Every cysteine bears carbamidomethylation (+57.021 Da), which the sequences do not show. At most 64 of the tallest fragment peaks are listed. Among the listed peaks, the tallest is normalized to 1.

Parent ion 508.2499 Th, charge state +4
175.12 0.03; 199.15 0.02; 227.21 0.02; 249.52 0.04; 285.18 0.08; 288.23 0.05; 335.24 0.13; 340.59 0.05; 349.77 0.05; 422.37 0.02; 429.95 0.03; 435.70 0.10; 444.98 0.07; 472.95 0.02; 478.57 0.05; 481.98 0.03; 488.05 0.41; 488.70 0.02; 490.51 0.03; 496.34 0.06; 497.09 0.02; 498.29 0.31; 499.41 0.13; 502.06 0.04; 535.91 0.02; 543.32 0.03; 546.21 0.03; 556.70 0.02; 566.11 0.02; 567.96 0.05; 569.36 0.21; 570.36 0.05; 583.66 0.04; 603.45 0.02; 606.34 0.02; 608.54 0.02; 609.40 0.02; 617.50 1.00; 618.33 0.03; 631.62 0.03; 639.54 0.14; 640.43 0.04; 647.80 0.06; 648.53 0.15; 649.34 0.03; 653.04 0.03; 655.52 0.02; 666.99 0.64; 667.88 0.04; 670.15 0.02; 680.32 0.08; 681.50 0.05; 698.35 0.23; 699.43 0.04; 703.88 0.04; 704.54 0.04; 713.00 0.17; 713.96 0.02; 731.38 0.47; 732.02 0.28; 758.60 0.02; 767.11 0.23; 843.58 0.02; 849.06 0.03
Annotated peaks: {"175.12": "y1", "285.18": "y4^2", "335.24": "y2", "488.05": "b13^3", "498.29": "y3", "499.41": "y3 isotope", "543.32": "b5", "567.96": "b10^2", "569.36": "y4", "570.36": "y4 isotope", "617.50": "b11^2", "666.99": "b12^2", "680.32": "y5-18", "681.50": "y5-18 isotope", "698.35": "y5", "699.43": "y5 isotope", "731.38": "b13^2", "767.11": "b14^2"}
Possible sequences:
1. LTGRDPEHIDVVEAYCR | 99%
Modifications: only the fixed ones | Formula: C86H136N26O29S | Precursor mass error: +0.9 ppm | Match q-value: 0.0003 | Protein match: Aconitate hydratase A (citB, P09339) | Organism: Bacillus subtilis

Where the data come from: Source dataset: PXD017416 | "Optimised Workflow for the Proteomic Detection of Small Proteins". Source organism: Bacillus subtilis subsp. subtilis str. 168. Proteolysis was carried out with trypsin. These are CID spectra. Fragments were measured at unit resolution, so match them within 0.5 m/z.